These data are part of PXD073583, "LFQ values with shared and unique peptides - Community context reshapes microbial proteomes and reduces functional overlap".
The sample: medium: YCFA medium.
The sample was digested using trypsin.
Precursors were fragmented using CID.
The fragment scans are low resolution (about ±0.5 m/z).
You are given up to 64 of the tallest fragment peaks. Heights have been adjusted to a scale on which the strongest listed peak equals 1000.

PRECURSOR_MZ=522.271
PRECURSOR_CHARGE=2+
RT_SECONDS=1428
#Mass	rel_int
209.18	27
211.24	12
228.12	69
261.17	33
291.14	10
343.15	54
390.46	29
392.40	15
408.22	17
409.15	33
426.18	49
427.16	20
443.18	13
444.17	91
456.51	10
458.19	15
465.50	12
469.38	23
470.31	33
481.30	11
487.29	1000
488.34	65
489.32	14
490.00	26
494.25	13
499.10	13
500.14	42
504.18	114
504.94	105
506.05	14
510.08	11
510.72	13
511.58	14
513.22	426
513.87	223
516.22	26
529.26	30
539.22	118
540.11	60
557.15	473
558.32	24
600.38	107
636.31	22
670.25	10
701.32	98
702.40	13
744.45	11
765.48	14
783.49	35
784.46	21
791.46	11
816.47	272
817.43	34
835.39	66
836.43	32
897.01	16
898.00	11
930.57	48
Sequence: INDTIPENK
Match confidence: firm, 99%
Modifications: none | Elemental formula: C44H74N12O17 | Matched intensity: 74% | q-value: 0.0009 | Protein's organism: Butyrivibrio fibrisolvens
Peak labels:
- b2, 228.12
- y2, 261.17
- b3, 343.15
- b4-H2O, 426.18
- b4, 444.17
- y4-H2O, 469.38
- y4-NH3, 470.31
- y4, 487.29
- y4 isotope, 488.34
- precursor-H2O^2+, 513.22
- b5-H2O, 539.22
- b5, 557.15
- b5 isotope, 558.32
- y5, 600.38
- b6-H2O, 636.31
- y6, 701.32
- y6 isotope, 702.40
- b7, 783.49
- b7 isotope, 784.46
- y7, 816.47
- y7 isotope, 817.43
- y8, 930.57